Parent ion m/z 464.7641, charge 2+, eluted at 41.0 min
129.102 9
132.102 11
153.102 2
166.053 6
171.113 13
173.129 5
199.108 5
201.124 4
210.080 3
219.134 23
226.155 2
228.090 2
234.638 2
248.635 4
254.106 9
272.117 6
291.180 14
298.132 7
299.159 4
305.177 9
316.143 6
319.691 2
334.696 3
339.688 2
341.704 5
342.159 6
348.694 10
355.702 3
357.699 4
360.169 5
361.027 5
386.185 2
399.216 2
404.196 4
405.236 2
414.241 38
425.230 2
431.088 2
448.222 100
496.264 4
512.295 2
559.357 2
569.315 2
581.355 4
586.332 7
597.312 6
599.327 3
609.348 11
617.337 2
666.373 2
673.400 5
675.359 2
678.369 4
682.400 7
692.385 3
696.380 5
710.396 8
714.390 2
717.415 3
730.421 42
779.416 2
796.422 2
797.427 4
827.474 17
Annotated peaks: 132.102 (y1), 219.134 (y2), 559.357 (y5), 673.400 (y6), 730.421 (y7), 827.474 (y8), 414.241 (y8(2+)), 199.108 (b2), 597.312 (b6), 299.159 (b6(2+)), 710.396 (b7), 355.702 (b7(2+)), 797.427 (b8), 399.216 (b8(2+)), 201.124 (y2-H2O), 405.236 (y8-H2O(2+)), 692.385 (b7-H2O), 779.416 (b8-H2O), 171.113 (a2), 569.315 (a6), 682.400 (a7), 496.264 (int PGNRA), 609.348 (int PGNRAI)
First choice: TPGNRAISL
Assignment confidence: 0.99
Close rivals: none
Elemental formula: C39H69N13O13 | Calculated monoisotopic mass: 927.5138 Da | Mass error: -0.1 ppm | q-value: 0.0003 | Source protein: Mucin-16 (MUC16, Q8WXI7) | Residues: 1926-1934 | Species: Homo sapiens | Neutral mass: 927.514 Da | Residues whose order the peaks leave open: R5-A6

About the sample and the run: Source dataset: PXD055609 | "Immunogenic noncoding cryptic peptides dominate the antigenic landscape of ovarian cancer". The sample comes from Homo sapiens. The sample: clinical group: metastatic ovarian cancer; extract: HLA class I immunopeptidome. Digestion protocol: none (no protease). Spectra were acquired by HCD fragmentation; the instrument was Orbitrap Eclipse.